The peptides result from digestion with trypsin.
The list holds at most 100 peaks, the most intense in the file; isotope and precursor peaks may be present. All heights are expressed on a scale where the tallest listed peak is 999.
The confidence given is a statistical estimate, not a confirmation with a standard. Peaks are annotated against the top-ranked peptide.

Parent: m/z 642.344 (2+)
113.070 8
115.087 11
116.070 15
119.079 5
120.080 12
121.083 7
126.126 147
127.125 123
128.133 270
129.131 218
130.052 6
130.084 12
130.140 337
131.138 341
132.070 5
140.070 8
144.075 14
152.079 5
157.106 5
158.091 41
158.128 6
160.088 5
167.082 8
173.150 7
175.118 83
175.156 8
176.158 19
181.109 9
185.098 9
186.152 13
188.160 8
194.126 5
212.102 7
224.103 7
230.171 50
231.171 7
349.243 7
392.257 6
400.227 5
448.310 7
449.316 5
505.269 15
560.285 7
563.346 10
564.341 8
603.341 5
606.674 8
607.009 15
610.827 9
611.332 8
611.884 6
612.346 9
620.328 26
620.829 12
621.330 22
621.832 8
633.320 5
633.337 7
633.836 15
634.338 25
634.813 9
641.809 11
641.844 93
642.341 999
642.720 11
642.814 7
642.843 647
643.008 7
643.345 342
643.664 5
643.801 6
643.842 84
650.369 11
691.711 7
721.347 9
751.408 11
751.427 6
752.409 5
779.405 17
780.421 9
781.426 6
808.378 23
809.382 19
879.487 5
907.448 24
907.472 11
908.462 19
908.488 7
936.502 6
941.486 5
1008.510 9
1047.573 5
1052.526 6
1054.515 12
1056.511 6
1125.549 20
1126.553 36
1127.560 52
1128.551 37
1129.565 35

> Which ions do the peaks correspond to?
| m/z | ion |
|---|---|
| 120.08 | immonium F |
| 126.13 | reporter ion |
| 127.13 | reporter ion |
| 128.13 | reporter ion |
| 129.13 | reporter ion |
| 130.14 | reporter ion |
| 131.14 | reporter ion |
| 157.11 | y1-H2O |
| 158.09 | y1-NH3 |
| 175.12 | y1 |
| 230.17 | cleaved tag |
| 231.17 | cleaved tag M+1 |
| 349.24 | a1 |
| 448.31 | a2 |
| 505.27 | y4 |
| 563.35 | b3 |
| 633.34 | prec-H2O++ |
| 633.84 | prec-NH3++ |
| 642.34 | prec++ |
| 642.84 | prec++ M+1 |
| 643.35 | prec++ M+2 |
| 643.84 | prec++ M+3 |
| 650.37 | b4 |
| 721.35 | y6 |
| 779.41 | b5 |
| 808.38 | y7 |
| 809.38 | y7 M+1 |
| 907.45 | y8 |
| 907.47 | b6 |
| 1008.51 | b7 |

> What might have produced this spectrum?
* [TMT6plex]-FVSSEQTTR, 0.99

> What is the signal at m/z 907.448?
The ion at m/z 907.448 is y8, corresponding to the last 8 residues (VSSEQTTR), charge 1+.

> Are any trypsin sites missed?
No site was missed.